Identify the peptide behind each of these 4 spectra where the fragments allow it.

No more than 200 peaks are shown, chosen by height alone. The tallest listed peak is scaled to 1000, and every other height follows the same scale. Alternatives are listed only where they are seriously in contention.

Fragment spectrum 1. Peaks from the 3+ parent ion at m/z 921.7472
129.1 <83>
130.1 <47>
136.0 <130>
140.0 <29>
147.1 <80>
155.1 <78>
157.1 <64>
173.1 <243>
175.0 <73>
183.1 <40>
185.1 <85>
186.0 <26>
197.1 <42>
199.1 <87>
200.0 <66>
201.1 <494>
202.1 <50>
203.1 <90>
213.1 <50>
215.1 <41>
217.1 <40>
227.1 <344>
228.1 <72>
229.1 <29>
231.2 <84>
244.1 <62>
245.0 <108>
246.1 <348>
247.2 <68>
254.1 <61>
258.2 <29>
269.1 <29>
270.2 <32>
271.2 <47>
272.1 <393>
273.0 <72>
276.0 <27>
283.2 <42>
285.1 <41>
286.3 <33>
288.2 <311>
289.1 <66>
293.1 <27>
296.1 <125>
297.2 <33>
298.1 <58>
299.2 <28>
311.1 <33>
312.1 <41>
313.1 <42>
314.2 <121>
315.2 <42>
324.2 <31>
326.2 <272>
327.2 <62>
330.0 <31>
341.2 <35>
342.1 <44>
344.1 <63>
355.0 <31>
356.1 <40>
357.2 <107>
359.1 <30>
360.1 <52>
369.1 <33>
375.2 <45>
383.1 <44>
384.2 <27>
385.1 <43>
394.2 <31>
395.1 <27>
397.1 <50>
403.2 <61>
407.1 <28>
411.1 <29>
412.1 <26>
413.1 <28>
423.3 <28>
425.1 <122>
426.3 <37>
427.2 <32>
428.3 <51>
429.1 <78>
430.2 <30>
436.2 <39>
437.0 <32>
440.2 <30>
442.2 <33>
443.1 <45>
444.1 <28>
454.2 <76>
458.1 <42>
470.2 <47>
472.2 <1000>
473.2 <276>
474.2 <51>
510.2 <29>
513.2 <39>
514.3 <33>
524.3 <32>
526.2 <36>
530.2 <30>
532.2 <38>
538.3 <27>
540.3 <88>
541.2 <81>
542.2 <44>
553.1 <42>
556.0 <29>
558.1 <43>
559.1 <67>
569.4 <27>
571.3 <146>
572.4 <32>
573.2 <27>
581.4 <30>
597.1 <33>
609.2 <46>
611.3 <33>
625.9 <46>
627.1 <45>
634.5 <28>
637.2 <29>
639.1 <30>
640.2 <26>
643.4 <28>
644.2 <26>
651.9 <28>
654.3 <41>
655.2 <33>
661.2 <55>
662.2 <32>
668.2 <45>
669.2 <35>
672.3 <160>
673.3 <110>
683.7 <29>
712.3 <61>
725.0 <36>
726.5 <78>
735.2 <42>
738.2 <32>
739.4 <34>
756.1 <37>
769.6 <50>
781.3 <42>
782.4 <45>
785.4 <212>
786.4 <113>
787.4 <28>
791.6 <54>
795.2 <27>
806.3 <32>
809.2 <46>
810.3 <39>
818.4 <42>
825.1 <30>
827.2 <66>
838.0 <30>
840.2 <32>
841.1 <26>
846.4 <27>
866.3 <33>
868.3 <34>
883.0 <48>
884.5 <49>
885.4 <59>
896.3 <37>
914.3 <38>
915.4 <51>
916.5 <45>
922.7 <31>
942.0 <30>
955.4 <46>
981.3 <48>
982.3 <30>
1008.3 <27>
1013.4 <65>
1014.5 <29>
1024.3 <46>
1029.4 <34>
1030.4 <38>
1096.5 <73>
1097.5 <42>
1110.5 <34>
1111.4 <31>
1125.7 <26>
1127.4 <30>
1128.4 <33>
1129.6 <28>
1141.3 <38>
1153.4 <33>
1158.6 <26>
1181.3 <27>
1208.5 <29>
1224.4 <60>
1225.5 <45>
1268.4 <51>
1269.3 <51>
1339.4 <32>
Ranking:
#1 AEALSSLHGDDQDS(+79.97)EDEVLTVPEVK [95%]
Bond coverage: 10 of 24; Taxon: Mus musculus; Neutral mass: 2762.220 Da
Assignments:
y4 or b5	472.2
b2	201.1
b3	272.1
y2	246.1
a2	173.1
y7	785.4
y6 or b7	672.3
y5	571.3
y7 M+1	786.4
y3-H2O or a4	357.2
y1-H2O	129.1
y1	147.1
b11	1096.5
y8	884.5
y3	375.2
b4	385.1
y5 M+1	572.4

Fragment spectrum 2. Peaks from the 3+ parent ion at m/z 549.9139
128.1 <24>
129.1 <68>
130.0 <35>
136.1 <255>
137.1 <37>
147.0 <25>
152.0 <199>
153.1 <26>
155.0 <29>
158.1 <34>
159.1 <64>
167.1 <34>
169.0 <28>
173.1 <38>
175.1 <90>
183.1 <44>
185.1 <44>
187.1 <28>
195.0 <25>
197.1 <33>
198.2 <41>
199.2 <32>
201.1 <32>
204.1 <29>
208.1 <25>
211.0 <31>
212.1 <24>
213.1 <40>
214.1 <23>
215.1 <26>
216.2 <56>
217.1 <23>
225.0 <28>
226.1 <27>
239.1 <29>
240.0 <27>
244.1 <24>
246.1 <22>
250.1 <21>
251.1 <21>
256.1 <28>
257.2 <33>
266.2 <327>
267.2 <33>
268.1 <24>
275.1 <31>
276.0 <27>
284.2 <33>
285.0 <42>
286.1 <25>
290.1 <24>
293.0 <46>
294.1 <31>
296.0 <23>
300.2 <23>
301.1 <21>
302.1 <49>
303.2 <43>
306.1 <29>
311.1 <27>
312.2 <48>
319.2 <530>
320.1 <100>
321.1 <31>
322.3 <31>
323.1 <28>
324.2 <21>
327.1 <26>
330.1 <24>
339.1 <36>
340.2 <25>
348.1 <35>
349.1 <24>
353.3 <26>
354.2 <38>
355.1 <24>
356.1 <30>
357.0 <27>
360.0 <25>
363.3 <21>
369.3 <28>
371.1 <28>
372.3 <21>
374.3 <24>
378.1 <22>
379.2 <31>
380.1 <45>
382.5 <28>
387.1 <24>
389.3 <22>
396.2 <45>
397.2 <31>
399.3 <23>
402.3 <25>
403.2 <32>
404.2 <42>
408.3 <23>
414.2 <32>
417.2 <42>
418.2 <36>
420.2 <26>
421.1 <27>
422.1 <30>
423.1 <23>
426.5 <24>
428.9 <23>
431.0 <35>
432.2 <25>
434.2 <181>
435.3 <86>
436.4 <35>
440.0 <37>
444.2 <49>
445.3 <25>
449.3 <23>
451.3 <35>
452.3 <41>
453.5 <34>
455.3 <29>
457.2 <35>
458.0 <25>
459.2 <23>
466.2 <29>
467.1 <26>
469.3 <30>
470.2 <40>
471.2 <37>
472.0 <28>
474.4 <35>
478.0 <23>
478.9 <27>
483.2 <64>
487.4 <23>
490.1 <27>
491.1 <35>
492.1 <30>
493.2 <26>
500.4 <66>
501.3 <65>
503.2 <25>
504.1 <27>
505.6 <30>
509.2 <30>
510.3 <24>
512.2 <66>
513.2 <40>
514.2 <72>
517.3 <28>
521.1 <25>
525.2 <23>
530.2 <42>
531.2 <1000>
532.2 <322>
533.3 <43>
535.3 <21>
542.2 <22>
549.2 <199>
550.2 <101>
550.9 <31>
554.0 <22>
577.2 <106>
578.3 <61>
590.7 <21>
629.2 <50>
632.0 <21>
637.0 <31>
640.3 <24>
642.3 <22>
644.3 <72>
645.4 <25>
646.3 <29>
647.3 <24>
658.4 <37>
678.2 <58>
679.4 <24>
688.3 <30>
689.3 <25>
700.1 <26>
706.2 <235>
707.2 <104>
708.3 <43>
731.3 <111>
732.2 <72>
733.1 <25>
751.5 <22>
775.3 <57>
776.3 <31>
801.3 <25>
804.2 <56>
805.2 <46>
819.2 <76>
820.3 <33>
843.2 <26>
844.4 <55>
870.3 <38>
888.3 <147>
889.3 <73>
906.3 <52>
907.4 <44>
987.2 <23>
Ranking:
#1 SKS(+79.97)EYELSIPDSGR [85%]
#2 S(+79.97)KSEYELSIPDSGR [10%]
Positional isomers that this scan does not fully resolve.
Bond coverage: 8 of 13; Taxon: Mus musculus; Neutral mass: 1646.720 Da
Assignments for the leading candidate:
y5	531.2
y3	319.2
y5++	266.2
y5 M+1	532.2
imm(Y)	136.1
b6-H3PO4	706.2
y4	434.2
y7	731.3
b5-H3PO4	577.2
b6-H3PO4 M+1	707.2
y1	175.1
y6	644.3
b2	216.2
y8	844.4
y6 M+1	645.4

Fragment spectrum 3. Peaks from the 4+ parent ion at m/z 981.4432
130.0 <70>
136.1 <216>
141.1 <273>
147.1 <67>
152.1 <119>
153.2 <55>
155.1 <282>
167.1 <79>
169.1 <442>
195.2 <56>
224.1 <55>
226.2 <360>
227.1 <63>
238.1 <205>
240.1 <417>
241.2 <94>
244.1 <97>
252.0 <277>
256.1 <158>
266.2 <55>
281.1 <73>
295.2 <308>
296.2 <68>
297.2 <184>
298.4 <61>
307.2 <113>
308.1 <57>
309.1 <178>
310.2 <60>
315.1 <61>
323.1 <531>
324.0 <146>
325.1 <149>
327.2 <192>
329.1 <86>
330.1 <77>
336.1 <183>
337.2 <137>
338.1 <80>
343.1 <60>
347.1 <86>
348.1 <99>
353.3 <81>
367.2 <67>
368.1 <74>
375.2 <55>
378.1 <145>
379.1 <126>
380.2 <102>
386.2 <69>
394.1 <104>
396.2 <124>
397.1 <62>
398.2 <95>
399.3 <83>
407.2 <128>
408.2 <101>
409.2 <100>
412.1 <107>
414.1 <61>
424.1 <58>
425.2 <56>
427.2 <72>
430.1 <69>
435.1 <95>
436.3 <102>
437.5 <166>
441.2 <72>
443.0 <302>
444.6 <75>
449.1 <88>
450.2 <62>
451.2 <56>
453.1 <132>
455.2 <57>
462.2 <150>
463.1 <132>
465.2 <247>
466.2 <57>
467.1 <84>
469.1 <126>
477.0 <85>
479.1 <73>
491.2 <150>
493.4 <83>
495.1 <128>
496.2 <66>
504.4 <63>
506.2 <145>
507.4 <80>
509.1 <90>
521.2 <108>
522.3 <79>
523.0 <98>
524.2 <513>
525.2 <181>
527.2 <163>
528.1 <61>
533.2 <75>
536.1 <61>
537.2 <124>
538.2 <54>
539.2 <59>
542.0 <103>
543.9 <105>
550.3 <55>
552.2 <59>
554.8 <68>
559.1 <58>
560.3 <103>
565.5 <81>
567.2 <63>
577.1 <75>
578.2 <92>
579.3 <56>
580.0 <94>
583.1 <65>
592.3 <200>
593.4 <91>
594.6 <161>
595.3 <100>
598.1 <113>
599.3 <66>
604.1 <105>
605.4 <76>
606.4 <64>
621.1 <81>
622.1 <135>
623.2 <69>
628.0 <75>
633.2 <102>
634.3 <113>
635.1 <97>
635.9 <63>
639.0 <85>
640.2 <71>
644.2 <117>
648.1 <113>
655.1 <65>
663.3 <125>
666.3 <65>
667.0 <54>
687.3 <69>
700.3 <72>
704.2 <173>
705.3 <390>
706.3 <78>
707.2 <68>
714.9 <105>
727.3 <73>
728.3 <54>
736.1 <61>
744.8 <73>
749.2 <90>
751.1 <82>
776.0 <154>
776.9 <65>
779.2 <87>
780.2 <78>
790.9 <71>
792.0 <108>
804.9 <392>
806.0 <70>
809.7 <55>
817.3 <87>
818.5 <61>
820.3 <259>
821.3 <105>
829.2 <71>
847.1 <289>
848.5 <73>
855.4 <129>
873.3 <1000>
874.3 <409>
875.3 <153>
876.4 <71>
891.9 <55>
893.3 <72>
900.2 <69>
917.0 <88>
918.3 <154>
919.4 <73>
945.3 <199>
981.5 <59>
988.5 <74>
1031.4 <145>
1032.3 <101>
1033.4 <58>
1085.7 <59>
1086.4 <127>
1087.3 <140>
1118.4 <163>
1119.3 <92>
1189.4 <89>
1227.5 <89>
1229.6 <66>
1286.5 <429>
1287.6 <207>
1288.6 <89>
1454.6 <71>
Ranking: unknown
Neutral mass: 3921.744 Da

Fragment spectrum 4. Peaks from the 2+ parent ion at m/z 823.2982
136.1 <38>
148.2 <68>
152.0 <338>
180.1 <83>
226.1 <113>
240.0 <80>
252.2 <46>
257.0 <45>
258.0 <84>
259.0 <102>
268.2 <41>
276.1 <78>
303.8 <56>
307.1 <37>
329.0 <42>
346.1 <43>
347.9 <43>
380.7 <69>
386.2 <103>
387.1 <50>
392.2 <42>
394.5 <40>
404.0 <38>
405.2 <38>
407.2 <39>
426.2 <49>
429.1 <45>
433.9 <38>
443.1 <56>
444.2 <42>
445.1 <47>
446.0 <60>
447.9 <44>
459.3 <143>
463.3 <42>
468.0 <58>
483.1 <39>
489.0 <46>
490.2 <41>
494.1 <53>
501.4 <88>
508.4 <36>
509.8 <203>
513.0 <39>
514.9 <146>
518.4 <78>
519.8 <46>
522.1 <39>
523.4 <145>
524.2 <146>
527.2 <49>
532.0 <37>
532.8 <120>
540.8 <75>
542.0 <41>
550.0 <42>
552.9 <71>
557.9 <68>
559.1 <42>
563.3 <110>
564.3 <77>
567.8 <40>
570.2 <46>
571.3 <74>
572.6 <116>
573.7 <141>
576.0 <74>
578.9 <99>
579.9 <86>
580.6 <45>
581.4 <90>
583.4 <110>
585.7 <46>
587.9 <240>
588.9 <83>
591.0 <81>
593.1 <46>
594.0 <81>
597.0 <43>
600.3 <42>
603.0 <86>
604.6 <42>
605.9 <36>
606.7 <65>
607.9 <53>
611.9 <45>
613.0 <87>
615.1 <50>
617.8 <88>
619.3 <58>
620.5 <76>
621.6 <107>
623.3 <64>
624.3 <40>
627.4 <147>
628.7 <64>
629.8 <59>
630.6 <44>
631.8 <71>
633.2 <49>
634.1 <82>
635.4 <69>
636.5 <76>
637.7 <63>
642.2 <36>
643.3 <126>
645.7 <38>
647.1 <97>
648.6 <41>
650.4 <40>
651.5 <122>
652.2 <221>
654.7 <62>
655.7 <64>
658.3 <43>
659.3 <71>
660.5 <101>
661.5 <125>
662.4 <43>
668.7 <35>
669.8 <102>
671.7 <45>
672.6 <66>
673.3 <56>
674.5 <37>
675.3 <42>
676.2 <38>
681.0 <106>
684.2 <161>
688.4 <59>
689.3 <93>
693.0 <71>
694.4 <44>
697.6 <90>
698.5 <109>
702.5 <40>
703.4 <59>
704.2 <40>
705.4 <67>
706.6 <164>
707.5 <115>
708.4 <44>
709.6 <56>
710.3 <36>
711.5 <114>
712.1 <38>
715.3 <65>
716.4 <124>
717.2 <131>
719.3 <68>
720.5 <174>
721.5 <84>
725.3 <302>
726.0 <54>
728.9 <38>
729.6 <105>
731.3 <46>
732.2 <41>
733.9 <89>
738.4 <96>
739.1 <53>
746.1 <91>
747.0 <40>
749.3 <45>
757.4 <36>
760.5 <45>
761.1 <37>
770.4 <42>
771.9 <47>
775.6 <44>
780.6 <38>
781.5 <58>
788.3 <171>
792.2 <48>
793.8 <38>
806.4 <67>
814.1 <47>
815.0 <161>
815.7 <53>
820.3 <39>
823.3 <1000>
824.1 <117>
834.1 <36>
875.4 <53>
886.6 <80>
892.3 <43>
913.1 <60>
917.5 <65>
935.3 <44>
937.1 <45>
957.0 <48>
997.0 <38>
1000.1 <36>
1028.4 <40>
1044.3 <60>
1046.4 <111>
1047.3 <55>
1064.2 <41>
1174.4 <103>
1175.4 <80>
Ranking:
#1 S(+79.97)RT(+79.97)PSASHEEQQE [65%]
#2 S(+79.97)RTPS(+79.97)ASHEEQQE [20%]
#3 S(+79.97)RTPSAS(+79.97)HEEQQE [10%]
Positional isomers that this scan does not fully resolve.
Taxon: Mus musculus; Neutral mass: 1644.582 Da
Assignments for the leading candidate:
b2-H3PO4	226.1
b5	689.3
y2	276.1
y1	148.2
y9	1044.3
b7-H3PO4	749.3
b3-H3PO4	407.2
y3	404.0
b2-NH3	307.1

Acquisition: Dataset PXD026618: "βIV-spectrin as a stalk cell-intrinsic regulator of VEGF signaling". The sample was prepared from Mus musculus. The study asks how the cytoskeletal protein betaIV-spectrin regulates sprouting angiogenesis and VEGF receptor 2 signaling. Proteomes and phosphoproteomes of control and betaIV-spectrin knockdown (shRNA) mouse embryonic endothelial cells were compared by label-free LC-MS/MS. MS instrument: Orbitrap Fusion Lumos. Low-resolution MS/MS; allow 0.5 m/z on fragment masses.